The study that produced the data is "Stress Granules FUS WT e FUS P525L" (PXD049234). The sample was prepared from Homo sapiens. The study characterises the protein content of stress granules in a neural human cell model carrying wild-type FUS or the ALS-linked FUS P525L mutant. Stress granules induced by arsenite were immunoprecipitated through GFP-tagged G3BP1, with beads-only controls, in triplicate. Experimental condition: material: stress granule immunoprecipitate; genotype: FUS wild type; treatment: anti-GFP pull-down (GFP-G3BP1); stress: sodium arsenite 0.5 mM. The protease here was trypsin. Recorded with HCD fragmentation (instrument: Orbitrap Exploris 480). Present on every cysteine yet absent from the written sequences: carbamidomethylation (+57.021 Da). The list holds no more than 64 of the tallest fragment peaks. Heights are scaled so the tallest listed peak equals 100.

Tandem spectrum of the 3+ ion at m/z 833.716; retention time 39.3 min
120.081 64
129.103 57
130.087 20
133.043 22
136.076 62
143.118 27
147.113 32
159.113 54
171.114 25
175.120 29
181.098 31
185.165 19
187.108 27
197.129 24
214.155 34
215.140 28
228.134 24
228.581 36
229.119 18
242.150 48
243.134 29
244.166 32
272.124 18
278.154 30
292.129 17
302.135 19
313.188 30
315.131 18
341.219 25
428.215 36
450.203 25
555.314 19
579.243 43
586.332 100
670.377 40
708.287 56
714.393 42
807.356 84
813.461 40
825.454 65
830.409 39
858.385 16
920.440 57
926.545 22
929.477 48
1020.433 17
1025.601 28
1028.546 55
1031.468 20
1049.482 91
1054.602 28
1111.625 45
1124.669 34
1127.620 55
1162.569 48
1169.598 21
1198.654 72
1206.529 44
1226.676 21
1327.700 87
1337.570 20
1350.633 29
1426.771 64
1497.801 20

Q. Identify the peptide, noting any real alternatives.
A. SVDPTQTEYQGMIEIVEEGDMK
Certainty: confident, 99%

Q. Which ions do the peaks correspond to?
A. y1 147.113, y2 278.154, y4 450.203, y5 579.243, y6 708.287, y7 807.356, y8 920.440, y9 1049.482, y10 1162.569, y12 1350.633, b2 187.108, b3 302.135, b8 858.385, b11 1206.529, b12 1337.570, y1-H2O 129.103, y1-NH3 130.087, y9-H2O 1031.468, a2 159.113, internal PTQT 428.215, immonium Y 136.076

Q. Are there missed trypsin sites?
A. Count: 0.

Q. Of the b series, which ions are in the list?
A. b2, b3, b8, b11 and b12.

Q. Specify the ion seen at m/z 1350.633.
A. Peak at m/z 1350.633, assigned y12: the last 12 residues (GMIEIVEEGDMK), charge 1+.